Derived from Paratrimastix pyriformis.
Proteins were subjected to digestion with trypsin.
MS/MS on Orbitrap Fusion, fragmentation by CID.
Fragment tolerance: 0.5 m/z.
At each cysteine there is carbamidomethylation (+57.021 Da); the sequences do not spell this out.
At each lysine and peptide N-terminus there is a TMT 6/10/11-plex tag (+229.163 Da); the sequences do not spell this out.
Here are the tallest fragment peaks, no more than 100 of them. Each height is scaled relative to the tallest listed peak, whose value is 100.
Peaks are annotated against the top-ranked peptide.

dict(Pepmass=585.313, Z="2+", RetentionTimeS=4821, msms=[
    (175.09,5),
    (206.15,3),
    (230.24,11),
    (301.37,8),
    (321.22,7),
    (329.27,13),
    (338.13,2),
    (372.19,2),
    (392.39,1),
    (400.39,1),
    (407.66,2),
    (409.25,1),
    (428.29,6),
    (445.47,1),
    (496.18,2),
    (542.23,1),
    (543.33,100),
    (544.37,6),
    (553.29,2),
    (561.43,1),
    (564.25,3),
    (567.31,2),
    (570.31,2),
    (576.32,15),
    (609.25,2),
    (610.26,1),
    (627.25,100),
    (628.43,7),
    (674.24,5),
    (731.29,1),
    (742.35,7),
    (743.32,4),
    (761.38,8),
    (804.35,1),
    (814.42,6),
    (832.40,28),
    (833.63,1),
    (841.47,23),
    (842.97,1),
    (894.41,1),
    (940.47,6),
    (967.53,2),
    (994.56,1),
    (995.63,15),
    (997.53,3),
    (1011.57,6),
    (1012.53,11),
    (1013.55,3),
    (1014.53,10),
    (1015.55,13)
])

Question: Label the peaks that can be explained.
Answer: 175.09 = y1+, 301.37 = a1+, 321.22 = y2-NH3+, 329.27 = b1+, 338.13 = y2+, 409.25 = y3+, 428.29 = b2+, 496.18 = y4+, 543.33 = b3+, 544.37 = b3+ isotope, 576.32 = parent-H2O++, 627.25 = y5+, 628.43 = y5+ isotope, 674.24 = b4+, 742.35 = y6+, 761.38 = b5+, 814.42 = b6-H2O+, 832.40 = b6+, 841.47 = y7+, 967.53 = a7+, 995.63 = b7+

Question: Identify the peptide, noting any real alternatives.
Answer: VVDMSAYR
Confidence: 0.99